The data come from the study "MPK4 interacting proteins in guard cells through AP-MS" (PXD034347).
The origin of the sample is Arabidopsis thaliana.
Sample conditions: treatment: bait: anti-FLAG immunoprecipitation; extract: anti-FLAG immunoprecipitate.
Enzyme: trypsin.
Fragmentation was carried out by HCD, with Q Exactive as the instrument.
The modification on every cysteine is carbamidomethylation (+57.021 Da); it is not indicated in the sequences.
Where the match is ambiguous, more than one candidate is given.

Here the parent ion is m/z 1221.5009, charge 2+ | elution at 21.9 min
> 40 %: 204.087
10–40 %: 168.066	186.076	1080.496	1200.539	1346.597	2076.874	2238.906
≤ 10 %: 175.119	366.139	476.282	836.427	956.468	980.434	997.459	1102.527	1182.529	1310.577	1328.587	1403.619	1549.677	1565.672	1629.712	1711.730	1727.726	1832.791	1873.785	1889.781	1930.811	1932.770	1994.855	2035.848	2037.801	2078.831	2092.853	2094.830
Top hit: EDYN(HexNAc4Hex3Fuc1)STLR
Confidence: 90%
Modifications: an N-glycan of composition HexNAc4Hex3Fuc1 on N4
Precursor neutral mass: 2440.987 Da
Fragment ions: oxonium HexNAc (204.09); Y1 (1200.54); oxonium HexNAc-H2O (186.08); oxonium HexNAc-2H2O (168.07); Y1+Fuc (1346.60); Y4 (1727.73); Y3 (1565.67); Y2+Fuc (1549.68); Y2 (1403.62); oxonium HexHexNAc (366.14); Y0 (997.46); y1 (175.12); Y5 (1889.78); y4 (476.28)